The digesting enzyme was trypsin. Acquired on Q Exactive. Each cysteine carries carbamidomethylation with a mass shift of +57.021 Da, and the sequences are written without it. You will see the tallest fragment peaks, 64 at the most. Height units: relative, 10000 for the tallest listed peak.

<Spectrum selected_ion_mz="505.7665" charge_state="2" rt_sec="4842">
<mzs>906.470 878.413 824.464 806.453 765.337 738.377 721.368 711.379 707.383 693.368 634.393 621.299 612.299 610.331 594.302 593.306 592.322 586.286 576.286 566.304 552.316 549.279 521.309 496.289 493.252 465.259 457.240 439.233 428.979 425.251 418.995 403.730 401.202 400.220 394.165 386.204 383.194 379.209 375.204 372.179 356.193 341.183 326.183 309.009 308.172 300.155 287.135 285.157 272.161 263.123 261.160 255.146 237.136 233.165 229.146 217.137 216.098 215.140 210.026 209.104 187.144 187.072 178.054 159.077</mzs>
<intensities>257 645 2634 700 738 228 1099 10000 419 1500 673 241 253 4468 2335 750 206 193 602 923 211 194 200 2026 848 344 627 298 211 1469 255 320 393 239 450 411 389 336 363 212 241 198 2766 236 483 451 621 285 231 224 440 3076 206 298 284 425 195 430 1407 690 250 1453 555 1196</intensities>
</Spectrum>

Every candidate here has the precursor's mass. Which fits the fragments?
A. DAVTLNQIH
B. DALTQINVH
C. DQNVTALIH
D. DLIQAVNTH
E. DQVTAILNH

Candidate B.

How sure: fairly confident
Fragment assignments:
- 159.077: a2
- 187.072: b2
- 187.144: internal LT-CO
- 215.140: internal LT
- 237.136: y2-H2O
- 255.146: y2
- 272.161: a3
- 300.155: b3
- 356.193: y6++
- 383.194: b4-H2O
- 401.202: b4
- 403.730: y7-H2O++
- 457.240: internal TQIN
- 593.306: y5-NH3
- 610.331: y5
- 693.368: y6-H2O
- 711.379: y6
- 738.377: b7-H2O
- 806.453: y7-H2O
- 824.464: y7